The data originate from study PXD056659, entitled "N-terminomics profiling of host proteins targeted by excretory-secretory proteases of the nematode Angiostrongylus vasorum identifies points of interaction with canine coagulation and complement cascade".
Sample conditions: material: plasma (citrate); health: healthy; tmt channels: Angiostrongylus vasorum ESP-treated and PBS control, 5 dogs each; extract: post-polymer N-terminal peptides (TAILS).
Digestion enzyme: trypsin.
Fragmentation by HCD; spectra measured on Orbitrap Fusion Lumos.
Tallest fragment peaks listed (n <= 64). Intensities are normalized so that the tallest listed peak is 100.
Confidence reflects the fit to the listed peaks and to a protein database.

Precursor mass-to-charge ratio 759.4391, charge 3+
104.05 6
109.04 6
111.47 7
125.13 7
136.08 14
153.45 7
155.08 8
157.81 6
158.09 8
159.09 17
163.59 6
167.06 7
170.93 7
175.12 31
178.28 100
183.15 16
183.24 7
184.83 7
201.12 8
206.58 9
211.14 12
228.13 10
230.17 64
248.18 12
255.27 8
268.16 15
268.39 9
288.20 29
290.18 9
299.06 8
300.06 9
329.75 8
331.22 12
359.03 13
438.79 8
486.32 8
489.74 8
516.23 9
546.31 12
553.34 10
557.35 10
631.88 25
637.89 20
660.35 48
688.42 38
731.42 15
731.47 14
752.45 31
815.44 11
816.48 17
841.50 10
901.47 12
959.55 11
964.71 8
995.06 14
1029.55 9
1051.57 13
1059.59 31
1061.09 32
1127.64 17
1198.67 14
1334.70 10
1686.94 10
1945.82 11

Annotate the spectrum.
175.12 is y1 | 288.20 is y2 | 901.47 is y7 | 1127.64 is y9 | 1198.67 is y10 | 959.55 is y14²⁺ | 631.88 is b7²⁺ | 688.42 is b8²⁺ | 752.45 is b9²⁺ | 816.48 is b10²⁺ | 995.06 is b13²⁺ | 158.09 is y1-NH3 | 331.22 is a1 | 230.17 is intact tag

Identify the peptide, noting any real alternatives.
[TMT6plex]-ETFNK[TMT6plex]ALLQQVEELR (confident)

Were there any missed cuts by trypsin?
Cleavage did not occur after K5; the total is 1.

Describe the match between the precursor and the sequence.
The m/z calculates to 759.4387, so the error is +0.6 ppm.